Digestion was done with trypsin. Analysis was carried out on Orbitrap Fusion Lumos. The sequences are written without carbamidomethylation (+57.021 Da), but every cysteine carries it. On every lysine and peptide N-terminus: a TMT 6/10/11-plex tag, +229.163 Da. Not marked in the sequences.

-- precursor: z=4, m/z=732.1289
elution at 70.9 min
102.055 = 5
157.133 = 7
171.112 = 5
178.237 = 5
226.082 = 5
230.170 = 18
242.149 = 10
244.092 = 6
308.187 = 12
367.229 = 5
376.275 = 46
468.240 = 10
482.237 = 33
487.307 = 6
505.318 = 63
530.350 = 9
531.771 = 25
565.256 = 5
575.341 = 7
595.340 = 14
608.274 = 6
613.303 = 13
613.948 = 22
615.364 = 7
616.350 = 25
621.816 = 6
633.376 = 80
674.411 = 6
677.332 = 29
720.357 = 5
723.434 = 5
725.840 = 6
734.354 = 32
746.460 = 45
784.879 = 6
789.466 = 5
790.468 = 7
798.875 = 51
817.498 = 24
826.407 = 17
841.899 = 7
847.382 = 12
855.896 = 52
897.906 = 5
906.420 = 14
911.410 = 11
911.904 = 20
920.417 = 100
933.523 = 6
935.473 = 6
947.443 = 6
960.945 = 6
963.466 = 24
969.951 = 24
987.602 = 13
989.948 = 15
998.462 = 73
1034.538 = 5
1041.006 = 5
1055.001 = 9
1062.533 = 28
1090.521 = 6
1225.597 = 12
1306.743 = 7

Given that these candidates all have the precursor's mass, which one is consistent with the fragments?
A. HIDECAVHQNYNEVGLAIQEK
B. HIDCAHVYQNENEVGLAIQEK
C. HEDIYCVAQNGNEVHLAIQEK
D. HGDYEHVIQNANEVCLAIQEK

B (HIDCAHVYQNENEVGLAIQEK).

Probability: 99%
Assignments:
* 102.055 = imm(E)
* 171.112 = GL internal
* 226.082 = NE-H2O internal
* 230.170 = whole tag
* 242.149 = IQ internal
* 244.092 = NE internal
* 308.187 = y3-H2O++
* 367.229 = b1
* 376.275 = y1
* 482.237 = b6++
* 487.307 = y2-H2O
* 505.318 = y2
* 531.771 = b7++
* 595.340 = b3
* 613.303 = b8++
* 613.948 = b13+++
* 615.364 = y3-H2O
* 616.350 = y3-NH3
* 633.376 = y3
* 677.332 = b9++
* 725.840 = b10-NH3++
* 734.354 = b10++
* 746.460 = y4
* 798.875 = b11++
* 817.498 = y5
* 826.407 = b5
* 847.382 = b12-NH3++
* 855.896 = b12++
* 911.410 = b13-H2O++
* 911.904 = b13-NH3++
* 920.417 = b13++
* 935.473 = a6
* 960.945 = b14-H2O++
* 963.466 = b6
* 969.951 = b14++
* 987.602 = y7
* 989.948 = b15-NH3++
* 998.462 = b15++
* 1034.538 = a7
* 1055.001 = b16++
* 1062.533 = b7
* 1090.521 = b17++
* 1225.597 = b8